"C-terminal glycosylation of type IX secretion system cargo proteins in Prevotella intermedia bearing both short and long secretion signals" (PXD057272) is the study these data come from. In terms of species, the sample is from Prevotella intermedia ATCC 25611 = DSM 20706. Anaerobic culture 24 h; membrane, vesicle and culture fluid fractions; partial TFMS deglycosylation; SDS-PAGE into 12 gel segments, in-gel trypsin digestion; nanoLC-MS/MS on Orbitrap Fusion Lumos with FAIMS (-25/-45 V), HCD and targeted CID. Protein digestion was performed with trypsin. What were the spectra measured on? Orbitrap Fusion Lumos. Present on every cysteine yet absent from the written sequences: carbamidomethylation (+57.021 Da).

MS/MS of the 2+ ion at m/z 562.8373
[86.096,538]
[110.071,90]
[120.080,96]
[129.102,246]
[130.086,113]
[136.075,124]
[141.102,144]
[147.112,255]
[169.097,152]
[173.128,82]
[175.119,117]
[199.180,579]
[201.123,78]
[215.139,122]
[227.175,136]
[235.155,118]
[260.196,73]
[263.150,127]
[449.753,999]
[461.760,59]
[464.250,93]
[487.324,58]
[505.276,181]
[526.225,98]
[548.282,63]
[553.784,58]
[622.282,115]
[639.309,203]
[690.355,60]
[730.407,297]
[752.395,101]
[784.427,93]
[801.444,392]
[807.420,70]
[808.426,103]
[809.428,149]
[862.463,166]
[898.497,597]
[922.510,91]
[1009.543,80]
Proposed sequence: LIPANENLIK
Confidence: confident
Error: -0.1 ppm
Backbone bonds with an ion: 7 of 9
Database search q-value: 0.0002
Protein: Ribosome maturation factor RimM (rimM, A0A2G9IH08)
Location: 144-153
Precursor neutral mass: 1123.660 Da
Order taken from the database: N5-E6
Fragment matches: imm L/I (86.096), y(1)-H2O+ (129.102), y(1)-NH3+ (130.086), internal PA-CO (141.102), y(1)+ (147.112), internal PA (169.097), a(2)+ (199.180), b(2)+ (227.175), y(2)+ (260.196), y(8)++ (449.753), y(4)+ (487.324), internal PANEN (526.225), internal PANENL (639.309), y(6)+ (730.407), b(7)+ (752.395), y(7)+ (801.444), y(8)+ (898.497)